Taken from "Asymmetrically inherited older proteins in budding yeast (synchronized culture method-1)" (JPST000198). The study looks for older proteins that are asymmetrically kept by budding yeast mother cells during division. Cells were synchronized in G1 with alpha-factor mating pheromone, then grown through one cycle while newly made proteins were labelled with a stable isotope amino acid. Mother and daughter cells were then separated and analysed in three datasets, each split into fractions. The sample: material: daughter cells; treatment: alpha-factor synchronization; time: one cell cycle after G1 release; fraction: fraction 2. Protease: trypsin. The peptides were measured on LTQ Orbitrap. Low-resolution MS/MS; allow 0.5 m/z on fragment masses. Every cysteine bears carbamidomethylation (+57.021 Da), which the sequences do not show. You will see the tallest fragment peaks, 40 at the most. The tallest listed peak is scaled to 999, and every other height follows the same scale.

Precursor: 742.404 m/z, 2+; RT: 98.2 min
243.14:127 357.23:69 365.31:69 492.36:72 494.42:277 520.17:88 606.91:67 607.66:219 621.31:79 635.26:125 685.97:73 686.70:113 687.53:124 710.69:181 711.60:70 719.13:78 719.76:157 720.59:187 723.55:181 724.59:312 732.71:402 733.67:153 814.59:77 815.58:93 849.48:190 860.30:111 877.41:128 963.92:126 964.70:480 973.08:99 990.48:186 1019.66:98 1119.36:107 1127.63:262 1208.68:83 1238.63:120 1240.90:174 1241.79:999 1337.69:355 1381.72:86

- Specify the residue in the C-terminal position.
  That is lysine (K).

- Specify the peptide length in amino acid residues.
  It contains 12 residues.

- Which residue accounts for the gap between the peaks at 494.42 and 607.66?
  The spacing of 113.24 matches leucine or isoleucine (L/I), whose residue mass is 113.08.

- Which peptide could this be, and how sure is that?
  IENYDEIIELVK[Label:13C(6)]
Posterior probability: 99%

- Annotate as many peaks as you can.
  {"365.31": "y3 +LVK[Label:13C(6)]", "494.42": "y4 +E", "607.66": "y5 +I", "720.59": "y6 +I", "849.48": "y7 +E", "964.70": "y8 +D", "1127.63": "y9 +Y", "1241.79": "y10 +N", "621.31": "y10^2", "685.97": "y11^2 +E", "243.14": "b2 +IE", "357.23": "b3 +N", "520.17": "b4 +Y", "635.26": "b5 +D", "877.41": "b7 +EI", "990.48": "b8 +I", "1119.36": "b9 +E", "860.30": "b7-17", "492.36": "a4"}

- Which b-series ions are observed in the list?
  b2, b3, b4, b5, b7, b8 and b9.

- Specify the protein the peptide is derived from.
  tRNA ligase (TRL1, P09880), residues 635 to 646.